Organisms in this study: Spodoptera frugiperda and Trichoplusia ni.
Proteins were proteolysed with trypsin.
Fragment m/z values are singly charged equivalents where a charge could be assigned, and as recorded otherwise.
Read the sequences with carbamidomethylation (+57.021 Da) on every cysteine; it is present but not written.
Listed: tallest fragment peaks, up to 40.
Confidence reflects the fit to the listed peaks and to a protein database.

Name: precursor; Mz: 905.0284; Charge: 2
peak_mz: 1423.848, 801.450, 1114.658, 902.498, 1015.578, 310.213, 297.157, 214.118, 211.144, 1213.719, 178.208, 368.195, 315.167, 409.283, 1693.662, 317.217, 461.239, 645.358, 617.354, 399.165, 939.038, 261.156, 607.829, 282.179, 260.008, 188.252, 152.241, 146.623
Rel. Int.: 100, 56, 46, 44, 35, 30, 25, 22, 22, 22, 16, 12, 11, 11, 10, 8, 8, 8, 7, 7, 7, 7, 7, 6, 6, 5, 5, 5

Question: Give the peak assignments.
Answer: 801.450 -> y7; 902.498 -> y8; 1015.578 -> y9; 1114.658 -> y10; 1213.719 -> y11; 1423.848 -> y13; 214.118 -> b2; 315.167 -> b3; 297.157 -> b3-H2O; 368.195 -> b4-H2O; 211.144 -> int. PL; 310.213 -> int. PLV; 409.283 -> int. PLVV

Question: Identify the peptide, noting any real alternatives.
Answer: VNTAPLVVITPQTQTVK
How sure: very strong

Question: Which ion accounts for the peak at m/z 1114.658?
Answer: It is y10 at m/z 1114.658: the last 10 residues (VITPQTQTVK), charge 1+.

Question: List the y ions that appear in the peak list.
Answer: y7, y8, y9, y10, y11 and y13.

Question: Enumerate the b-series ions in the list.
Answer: b2 and b3.